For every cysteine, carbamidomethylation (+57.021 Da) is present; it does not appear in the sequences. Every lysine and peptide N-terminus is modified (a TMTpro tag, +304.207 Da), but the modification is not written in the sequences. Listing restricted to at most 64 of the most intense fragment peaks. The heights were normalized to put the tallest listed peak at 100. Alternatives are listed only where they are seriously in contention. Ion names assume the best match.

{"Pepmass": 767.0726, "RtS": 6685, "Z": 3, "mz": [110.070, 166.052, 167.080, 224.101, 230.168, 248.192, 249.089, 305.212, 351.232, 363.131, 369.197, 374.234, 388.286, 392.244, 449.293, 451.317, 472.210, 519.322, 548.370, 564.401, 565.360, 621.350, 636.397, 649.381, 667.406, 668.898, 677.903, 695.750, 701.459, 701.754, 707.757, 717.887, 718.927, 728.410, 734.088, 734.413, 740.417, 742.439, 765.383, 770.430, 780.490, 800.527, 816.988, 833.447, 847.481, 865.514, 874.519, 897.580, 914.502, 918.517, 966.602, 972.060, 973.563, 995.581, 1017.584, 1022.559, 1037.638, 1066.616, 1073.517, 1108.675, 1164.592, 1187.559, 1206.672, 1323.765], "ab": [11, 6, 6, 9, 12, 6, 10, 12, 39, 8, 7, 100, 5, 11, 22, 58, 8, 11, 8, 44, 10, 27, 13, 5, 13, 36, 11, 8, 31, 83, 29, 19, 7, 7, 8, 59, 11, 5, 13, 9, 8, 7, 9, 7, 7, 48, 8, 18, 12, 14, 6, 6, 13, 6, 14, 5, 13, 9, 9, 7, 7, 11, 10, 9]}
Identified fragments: 451.317 y1 +K, 564.401 y2 +L, 701.459 y3 +H, 351.232 y3 2+, 800.527 y4 +V, 897.580 y5 +P, 449.293 y5 2+, 914.502 y15 2+, 472.210 b1 +S[Phospho], 765.383 b4 +PPV, 1164.592 b9, 966.602 y6-H3PO4, 1037.638 y7-H3PO4, 519.322 y7-H3PO4 2+, 1108.675 y8-H3PO4, 1323.765 y11-H3PO4, 718.927 y12-H3PO4 2+, 816.988 y14-H3PO4 2+, 865.514 y15-H3PO4 2+, 667.406 b4-H3PO4, 780.490 b5-H3PO4, 995.581 b8-H3PO4, 1066.616 b9-H3PO4, 734.413 precursor-H3PO4 3+, 110.070 imm H, 305.212 intact tag
Best candidate: S[Phospho]PPVLGSAAAS[Phospho]PVHLK, probability 99%
Modifications: phosphorylation on S1 and phosphorylation on S11
Elemental formula: C85[13C]14H167N21[15N]4O32P2
Monoisotopic mass: 2298.2035 Da
Precursor mass error: -3.3 ppm
Share of listed intensity explained: 46%
Backbone bonds with an ion: 8 of 15
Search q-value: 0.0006
Observed mass: 2298.196 Da

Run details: Conditions of this sample: fraction: 1. Enzyme: trypsin. Fragmentation = HCD.